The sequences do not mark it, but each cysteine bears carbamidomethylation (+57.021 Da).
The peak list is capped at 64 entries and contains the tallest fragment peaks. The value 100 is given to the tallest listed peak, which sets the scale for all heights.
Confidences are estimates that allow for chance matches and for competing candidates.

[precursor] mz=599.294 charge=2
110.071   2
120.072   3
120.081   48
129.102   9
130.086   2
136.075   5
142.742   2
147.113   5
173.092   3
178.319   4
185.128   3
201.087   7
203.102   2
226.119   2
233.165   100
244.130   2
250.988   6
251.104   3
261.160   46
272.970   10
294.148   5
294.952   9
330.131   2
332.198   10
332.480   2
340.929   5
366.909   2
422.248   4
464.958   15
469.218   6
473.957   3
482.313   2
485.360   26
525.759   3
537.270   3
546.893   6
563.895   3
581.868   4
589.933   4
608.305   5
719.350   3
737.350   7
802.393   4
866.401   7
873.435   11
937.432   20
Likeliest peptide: FLAEEADKM[Oxidation]K - very strong, 99%
Formula: C52H84N12O18S | Intensity explained: 72% | Cleavages seen: 9 of 9 | Measured neutral mass: 1196.573 Da | Residues the ladder does not order: none
Peaks accounted for: 233.165 a2 | 120.081 immonium F | 261.160 b2 | 937.432 y8 | 873.435 y8-64 | 332.198 b3 | 129.102 y1-18 | 866.401 y7 | 201.087 AE internal | 737.350 y6 | 469.218 y8^2 | 608.305 y5 | 294.148 y2 | 147.113 y1 | 422.248 y3 | 802.393 y7-64 | 173.092 AE-28 internal | 185.128 LA internal | 537.270 y4 | 525.759 y9^2 | 330.131 AEE internal | 244.130 DK internal | 130.086 y1-17

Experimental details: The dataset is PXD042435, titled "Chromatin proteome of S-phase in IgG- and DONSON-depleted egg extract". The biological source of the sample is Xenopus laevis. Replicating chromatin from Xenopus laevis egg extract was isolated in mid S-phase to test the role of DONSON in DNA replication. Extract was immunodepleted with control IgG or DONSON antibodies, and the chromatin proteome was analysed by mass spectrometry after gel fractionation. The sample: material: egg extract replicating chromatin; fraction: band 02. Cleaved with trypsin. Acquisition instrument: Orbitrap Fusion Lumos.